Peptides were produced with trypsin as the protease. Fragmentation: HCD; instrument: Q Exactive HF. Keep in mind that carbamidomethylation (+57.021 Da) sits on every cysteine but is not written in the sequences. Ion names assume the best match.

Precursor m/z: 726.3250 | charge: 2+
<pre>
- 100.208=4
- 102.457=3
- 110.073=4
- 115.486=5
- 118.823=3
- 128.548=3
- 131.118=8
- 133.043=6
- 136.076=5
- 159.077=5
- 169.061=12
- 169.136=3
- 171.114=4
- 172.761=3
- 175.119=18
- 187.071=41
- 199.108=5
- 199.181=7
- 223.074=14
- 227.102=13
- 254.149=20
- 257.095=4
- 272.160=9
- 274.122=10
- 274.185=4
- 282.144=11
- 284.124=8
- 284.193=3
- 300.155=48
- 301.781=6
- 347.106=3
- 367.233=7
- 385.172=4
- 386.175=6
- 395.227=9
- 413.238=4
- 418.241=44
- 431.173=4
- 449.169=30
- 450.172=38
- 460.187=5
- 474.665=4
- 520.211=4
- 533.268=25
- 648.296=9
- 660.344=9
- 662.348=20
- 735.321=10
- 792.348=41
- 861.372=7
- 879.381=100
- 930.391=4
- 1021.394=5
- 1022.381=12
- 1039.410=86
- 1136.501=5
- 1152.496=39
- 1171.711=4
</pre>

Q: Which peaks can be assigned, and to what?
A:
- y1 +R, 175.12
- y2 +V, 274.19
- y4 +GS, 418.24
- y5 +D, 533.27
- y6 +D, 648.30
- y7 +S, 735.32
- y8 +G, 792.35
- y9 +S, 879.38
- y10 +C, 1039.41
- y10 2+, 520.21
- y11 +L, 1152.50
- b2 +EG, 187.07
- b3 +I, 300.16
- b4 +L, 413.24
- y9-H2O, 861.37
- y10-H2O, 1021.39
- y10-NH3, 1022.38
- b2-H2O, 169.06
- b3-H2O, 282.14
- b4-H2O, 395.23
- a2, 159.08
- a3, 272.16
- internal GI, 171.11
- internal LC, 274.12
- imm(C(cam)), 133.04

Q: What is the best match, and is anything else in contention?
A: EGILCSGSDDGSVR [99%]

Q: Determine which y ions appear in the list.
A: y1, y2, y4, y5, y6, y7, y8, y9, y10 and y11.

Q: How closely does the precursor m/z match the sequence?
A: Referenced to the computed m/z of 726.3252, the error is -0.3 ppm.

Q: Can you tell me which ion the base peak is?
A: For m/z 879.381, the assignment is y9: the last 9 residues (SGSDDGSVR), charge 1+.